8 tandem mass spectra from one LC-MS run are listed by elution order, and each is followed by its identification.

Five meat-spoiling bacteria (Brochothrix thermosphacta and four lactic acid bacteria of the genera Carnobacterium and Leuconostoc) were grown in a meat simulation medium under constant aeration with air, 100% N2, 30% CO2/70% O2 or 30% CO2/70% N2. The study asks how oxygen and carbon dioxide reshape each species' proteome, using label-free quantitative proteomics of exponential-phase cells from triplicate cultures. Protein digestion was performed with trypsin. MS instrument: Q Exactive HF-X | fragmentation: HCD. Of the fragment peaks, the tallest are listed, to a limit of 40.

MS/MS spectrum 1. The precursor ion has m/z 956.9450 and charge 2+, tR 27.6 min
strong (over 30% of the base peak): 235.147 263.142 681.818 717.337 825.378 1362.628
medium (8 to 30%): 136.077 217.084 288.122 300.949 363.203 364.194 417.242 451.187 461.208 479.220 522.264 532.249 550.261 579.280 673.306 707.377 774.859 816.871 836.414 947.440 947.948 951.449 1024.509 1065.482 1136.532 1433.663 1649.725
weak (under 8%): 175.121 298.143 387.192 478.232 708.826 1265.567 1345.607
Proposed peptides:
1. YVTDAPEANDEKTDSTR with an M+1 precursor: near certain
Matched peaks:
y1	175.12
y3	363.20
y4	478.23
y5	579.28
y6	707.38
y7	836.41
y8	951.45
y10	1136.53
y11	1265.57
y12	1362.63
y12++	681.82
y13	1433.66
y13++	717.34
y15++	825.38
b2	263.14
b3	364.19
b4	479.22
b5	550.26
y12-NH3	1345.61
y12-NH3++	673.31
b4-H2O	461.21
b5-H2O	532.25
b13-H2O++	708.83
a2	235.15
a5	522.26
precursor-H2O++	947.44
TD internal	217.08
TDA internal	288.12
APE internal	298.14
VTDA internal	387.19
immonium Y	136.08
precursor-H2O++ isotope	947.95

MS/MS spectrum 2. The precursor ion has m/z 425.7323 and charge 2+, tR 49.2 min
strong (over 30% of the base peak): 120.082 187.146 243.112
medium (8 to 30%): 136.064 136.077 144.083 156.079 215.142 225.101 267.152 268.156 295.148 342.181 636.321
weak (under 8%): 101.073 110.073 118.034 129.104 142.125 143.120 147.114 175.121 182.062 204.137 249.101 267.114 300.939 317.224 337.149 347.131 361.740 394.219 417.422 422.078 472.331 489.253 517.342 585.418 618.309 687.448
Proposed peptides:
1. TIFFVSH: near certain
Matched peaks:
y1	156.08
y2	243.11
y3	342.18
y4	489.25
y5	636.32
b2	215.14
y2-H2O	225.10
y5-H2O	618.31
a2	187.15
FF-CO internal	267.15
FF internal	295.15
FFV internal	394.22
immonium H	110.07
immonium F	120.08

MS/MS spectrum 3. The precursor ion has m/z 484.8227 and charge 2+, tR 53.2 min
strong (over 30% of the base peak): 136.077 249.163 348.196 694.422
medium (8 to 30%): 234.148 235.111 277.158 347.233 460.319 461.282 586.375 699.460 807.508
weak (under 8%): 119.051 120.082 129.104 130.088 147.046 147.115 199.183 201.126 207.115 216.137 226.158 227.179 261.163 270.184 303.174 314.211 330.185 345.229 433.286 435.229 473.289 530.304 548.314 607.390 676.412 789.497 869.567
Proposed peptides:
1. VGILLQGLR: very likely
Matched peaks:
y3	345.23
y4	473.29
y5	586.38
y6	699.46
y8	869.57
b3	270.18
b6-NH3	607.39
a2	129.10

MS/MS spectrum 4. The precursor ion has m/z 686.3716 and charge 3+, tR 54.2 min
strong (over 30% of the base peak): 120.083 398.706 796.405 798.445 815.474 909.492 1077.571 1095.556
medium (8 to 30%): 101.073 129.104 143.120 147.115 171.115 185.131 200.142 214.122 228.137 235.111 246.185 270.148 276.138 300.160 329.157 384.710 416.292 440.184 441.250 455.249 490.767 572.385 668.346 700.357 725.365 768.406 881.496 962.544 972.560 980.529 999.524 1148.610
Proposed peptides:
1. GDRPLEGALADFQN[Deamidated]GVGLVK: near certain
Matched peaks:
y1	147.12
y2	246.19
y4	416.29
y6	572.39
y8	815.47
y9	962.54
y10	1077.57
y11	1148.61
b6	668.35
b7	725.37
b8	796.41
b8++	398.71
b9	909.49
b9++	455.25
b10	980.53
b10++	490.77
b11	1095.56
y1-H2O	129.10
y8-NH3	798.45
a8	768.41
a9	881.50
GL-CO internal	143.12
GL internal	171.12
AL internal	185.13
GVG internal	214.12
FQ internal	276.14
LEG internal	300.16
immonium Q	101.07
immonium F	120.08

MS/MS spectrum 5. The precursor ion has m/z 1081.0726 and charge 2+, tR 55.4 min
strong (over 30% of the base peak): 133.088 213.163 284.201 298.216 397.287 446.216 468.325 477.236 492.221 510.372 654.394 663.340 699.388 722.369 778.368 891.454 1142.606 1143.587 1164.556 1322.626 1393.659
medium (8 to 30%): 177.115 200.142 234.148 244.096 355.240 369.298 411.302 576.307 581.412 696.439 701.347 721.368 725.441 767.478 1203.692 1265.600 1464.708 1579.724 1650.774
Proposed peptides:
1. VLALLADAAGTGSELN[Deamidated]SVNESK with an M+1 precursor: very likely
Matched peaks:
y2	234.15
y4	477.24
y5	576.31
y6	663.34
y7	778.37
y8	891.45
y11	1164.56
y12	1265.60
y13	1322.63
y14	1393.66
y15	1464.71
y16	1579.72
y17	1650.77
b2	213.16
b3	284.20
b4	397.29
b5	510.37
b6	581.41
b7	696.44
b8	767.48
NE internal	244.10
LAL internal	298.22
LALL internal	411.30

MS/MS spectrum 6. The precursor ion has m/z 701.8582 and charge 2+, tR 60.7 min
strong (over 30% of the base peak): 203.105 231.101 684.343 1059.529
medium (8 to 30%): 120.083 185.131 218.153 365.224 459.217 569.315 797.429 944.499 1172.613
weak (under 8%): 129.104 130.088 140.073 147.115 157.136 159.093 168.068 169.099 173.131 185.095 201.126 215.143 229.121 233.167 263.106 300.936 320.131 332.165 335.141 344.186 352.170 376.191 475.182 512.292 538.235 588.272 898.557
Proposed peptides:
1. TEIDFLN[Deamidated]GFFAK: near certain
Matched peaks:
y1	147.12
y2	218.15
y3	365.22
y4	512.29
y5	569.32
y6	684.34
y7	797.43
y8	944.50
y9	1059.53
y10	1172.61
b2	231.10
b3	344.19
b4	459.22
y1-H2O	129.10
y1-NH3	130.09
y2-NH3	201.13
b5-H2O	588.27
a2	203.11
ID internal	229.12
DF internal	263.11
N[Deamidated]GF internal	320.13
GFF internal	352.17
IDF internal	376.19
immonium F	120.08

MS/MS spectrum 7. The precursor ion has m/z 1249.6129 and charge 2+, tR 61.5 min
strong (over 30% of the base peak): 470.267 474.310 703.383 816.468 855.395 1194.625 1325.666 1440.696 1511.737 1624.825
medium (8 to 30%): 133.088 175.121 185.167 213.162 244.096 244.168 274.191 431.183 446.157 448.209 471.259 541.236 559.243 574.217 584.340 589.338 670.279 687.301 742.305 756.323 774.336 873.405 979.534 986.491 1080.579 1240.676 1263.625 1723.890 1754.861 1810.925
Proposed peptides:
1. LSDDQQSVIADMNTYINDSIVR with an M+1 precursor: near certain
Matched peaks:
y1	175.12
y2	274.19
y4	474.31
y5	589.34
y6	703.38
y7	816.47
y8	979.53
y9	1080.58
y10	1194.63
y11	1325.67
y12	1440.70
y13	1511.74
y14	1624.83
y15	1723.89
y16	1810.93
b4	431.18
b5	559.24
b6	687.30
b7	774.34
b8	873.41
b9	986.49
b5-H2O	541.24
b6-NH3	670.28
b7-H2O	756.32
b8-H2O	855.40
VI-CO internal	185.17
VI internal	213.16
DQ internal	244.10
SDDQ internal	446.16

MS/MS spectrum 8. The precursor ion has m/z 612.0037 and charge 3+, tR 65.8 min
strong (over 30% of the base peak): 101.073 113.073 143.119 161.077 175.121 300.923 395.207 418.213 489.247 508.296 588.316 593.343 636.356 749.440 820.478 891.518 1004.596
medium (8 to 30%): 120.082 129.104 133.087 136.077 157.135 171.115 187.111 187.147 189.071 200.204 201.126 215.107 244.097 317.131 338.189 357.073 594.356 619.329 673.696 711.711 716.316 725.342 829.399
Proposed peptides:
1. GMQGVDQILAAIQIGYR with an M+1 precursor: near certain
Matched peaks:
y1	175.12
y2	338.19
y3	395.21
y4	508.30
y5	636.36
y6	749.44
y7	820.48
y8	891.52
y9	1004.60
b2	189.07
b3	317.13
b7	716.32
b8	829.40
y5-NH3	619.33
a2	161.08
IG-CO internal	143.12
IG internal	171.12
VD-CO internal	187.11
VD internal	215.11
DQ internal	244.10
immonium Q	101.07
immonium Y	136.08